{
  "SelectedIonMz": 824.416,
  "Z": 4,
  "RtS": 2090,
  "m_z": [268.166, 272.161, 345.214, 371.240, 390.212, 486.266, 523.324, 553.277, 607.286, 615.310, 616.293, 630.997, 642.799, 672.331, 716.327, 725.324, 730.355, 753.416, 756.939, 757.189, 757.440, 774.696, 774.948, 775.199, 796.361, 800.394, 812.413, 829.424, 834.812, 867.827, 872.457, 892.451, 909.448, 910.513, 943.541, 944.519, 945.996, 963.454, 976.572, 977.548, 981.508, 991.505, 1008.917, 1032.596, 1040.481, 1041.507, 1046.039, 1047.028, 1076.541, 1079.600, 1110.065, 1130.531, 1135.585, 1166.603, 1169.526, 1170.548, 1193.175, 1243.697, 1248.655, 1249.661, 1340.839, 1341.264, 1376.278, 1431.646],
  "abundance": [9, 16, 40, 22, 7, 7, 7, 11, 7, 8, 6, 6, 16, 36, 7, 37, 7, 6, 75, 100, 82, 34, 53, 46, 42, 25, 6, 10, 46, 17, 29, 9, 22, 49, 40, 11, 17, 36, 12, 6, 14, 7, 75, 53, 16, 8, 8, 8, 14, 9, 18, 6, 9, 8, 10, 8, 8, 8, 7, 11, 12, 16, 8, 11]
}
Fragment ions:
- y3 +PVR, 371.24
- y4 +D, 486.27
- y5 +E, 615.31
- y6 +G, 672.33
- y7 +Q, 800.39
- y8 +Y, 963.45
- y9 +L, 1076.54
- b9, 991.51
- b16 2+, 872.46
- b17 2+ +F, 946.00
- b17 3+, 631.00
- b18 2+ +A, 981.51
- b19 2+ +E, 1046.04
- b20 2+ +Q, 1110.07
- b21 2+ +L, 1166.60
Candidates, best first: {"VPHQAMEVVGEKPLEVFAEQLYQGEDPVR": "fairly confident"}
Formula: C147H228N38O46S
Calculated monoisotopic mass: 3293.6391 Da
Explained intensity: 19%
Cleavages seen: 12 of 28
Protein's organism: Myxococcus xanthus
Order not fixed by the main ion series: V1-V9, G10-V16, P27-R29
Likely also present: MATANQLVDADTAEMIAGDYGWK/3 at m/z 824.38, with y3 390.21, y4 553.28, y6 725.32, b7 730.36, y7 796.36, b8 829.42, y8 909.45, y9 1040.48, y10 1169.53, b14 1431.65

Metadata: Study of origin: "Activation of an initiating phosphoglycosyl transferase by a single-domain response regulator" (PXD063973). Species of origin: Myxococcus xanthus DK 1622. Conditions of this sample: strain: DK1622 background; material: cells. Enzyme: trypsin. Instrument: Orbitrap Exploris 480, HCD.